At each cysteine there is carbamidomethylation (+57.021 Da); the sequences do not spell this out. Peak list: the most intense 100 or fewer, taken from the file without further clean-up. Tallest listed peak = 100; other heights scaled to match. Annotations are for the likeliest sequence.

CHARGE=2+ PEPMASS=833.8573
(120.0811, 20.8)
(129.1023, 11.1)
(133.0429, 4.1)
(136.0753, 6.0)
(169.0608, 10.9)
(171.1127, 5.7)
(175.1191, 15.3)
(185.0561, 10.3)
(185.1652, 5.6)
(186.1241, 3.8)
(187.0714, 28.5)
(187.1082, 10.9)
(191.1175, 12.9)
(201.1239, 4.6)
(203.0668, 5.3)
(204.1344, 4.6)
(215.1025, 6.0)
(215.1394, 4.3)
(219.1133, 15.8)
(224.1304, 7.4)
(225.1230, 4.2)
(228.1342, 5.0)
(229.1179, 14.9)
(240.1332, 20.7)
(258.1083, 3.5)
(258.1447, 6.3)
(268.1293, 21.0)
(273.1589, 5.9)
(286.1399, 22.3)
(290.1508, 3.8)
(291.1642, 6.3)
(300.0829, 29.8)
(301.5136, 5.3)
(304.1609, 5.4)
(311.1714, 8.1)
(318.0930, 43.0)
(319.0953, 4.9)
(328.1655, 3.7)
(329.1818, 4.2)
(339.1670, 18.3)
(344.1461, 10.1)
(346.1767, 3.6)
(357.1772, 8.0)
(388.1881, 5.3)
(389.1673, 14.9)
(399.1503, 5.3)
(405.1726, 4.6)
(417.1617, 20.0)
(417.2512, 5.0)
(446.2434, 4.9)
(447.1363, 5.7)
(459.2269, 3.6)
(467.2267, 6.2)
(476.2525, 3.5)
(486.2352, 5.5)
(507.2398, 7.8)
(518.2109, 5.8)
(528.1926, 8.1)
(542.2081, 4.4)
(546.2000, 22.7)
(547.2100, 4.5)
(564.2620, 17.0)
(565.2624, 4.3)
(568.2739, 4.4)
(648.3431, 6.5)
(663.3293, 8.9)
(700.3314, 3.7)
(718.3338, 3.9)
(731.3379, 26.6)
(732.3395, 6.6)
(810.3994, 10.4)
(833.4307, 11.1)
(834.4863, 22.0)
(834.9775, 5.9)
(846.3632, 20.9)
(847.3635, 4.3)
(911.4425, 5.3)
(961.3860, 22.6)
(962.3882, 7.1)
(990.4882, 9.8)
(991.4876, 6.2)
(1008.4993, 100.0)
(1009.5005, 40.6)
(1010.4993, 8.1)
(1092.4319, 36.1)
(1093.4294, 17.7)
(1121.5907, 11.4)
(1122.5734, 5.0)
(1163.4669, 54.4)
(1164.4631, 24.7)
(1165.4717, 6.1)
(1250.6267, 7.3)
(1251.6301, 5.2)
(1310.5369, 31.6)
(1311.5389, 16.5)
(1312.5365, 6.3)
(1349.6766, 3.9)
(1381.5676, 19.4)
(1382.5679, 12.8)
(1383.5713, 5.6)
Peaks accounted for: 120.0811: Imm-F, 136.0753: Imm-Y, 169.0608: b2-H2O, 175.1191: y1, 187.0714: b2, 228.1342: GVA internal, 258.1447: a3, 268.1293: b3-H2O, 286.1399: b3, 290.1508: AFA internal, 304.1609: y2, 329.1818: a4, 339.1670: b4-H2O, 357.1772: b4, 467.2267: y3, 486.2352: b5-H2O, 568.2739: y4, 731.3379: y5, 732.3395: y5 M+1, 846.3632: y6, 847.3635: y6 M+1, 961.3860: y7, 962.3882: y7 M+1, 1092.4319: y8, 1093.4294: y8 M+1, 1163.4669: y9, 1164.4631: y9 M+1, 1165.4717: y9 M+2, 1310.5369: y10, 1311.5389: y10 M+1, 1312.5365: y10 M+2, 1381.5676: y11, 1382.5679: y11 M+1, 1383.5713: y11 M+2
Proposed sequence: EGVAFAMDDYTYER 0.99
PTMs: none
Elemental formula: C73H103N17O26S
Theoretical neutral mass: 1665.6981 Da
Precursor mass error: +1.2 ppm
Share of listed intensity explained: 42%
Bonds covered: 12 of 13
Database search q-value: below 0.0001
Source protein: Aldehyde dehydrogenase family protein (OGH68_26820, A0ABY6ICI6)
Order not fixed by the main ion series: E1-G2

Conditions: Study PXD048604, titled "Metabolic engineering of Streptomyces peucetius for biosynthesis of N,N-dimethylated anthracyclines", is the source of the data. Taxon: Streptomyces peucetius subsp. caesius. The sample was digested using trypsin. The peptide ions were fragmented by HCD; the mass spectrometer was Q Exactive HF.